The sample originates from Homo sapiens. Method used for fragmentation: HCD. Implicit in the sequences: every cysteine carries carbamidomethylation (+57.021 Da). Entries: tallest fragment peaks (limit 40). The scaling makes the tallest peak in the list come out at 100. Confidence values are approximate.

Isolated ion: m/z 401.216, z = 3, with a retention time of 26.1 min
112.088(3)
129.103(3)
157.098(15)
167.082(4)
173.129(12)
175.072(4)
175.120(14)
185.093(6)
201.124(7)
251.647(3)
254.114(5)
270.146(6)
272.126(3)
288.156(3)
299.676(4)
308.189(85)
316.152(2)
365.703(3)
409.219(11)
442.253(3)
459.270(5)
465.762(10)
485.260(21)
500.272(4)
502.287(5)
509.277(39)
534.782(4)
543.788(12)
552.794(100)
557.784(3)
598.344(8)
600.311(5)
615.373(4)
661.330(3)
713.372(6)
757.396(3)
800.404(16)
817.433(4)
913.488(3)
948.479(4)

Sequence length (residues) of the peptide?
Residues: 11.

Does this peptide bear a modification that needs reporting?
Nope.

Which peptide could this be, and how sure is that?
PSSLSDIGNRR
Estimated probability: 99%

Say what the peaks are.
y10++ 552.79
y5++ 308.19
y9++ 509.28
y4-NH3+ 485.26
y7-NH3+ 800.40
a2+ 157.10
y1+ 175.12
int(SL-CO) 173.13
y10-H2O++ 543.79
y7++ 409.22
y8++ 465.76
y5-NH3+ 598.34
int(SL) 201.12
y6-NH3+ 713.37
int(SSL-H2O) 270.15
b2+ 185.09
y4+ 502.29
b3-H2O+ 254.11
y5-NH3++ 299.68
y5+ 615.37
y9-H2O++ 500.27
b2-H2O+ 167.08
int(SS) 175.07
y7+ 817.43
immonium R-NH3 112.09
y6++ 365.70
y4++ 251.65
y8-NH3+ 913.49
b3+ 272.13
int(SSL) 288.16
int(LSD) 316.15

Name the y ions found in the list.
y1, y4, y5, y6, y7, y8, y9 and y10.

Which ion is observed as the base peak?
The ion y10++ accounts for m/z 552.794: the last 10 residues (SSLSDIGNRR), charge 2+.

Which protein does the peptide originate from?
Voltage-dependent L-type calcium channel subunit beta-3 (CACNB3, P54284), residues 141 to 151.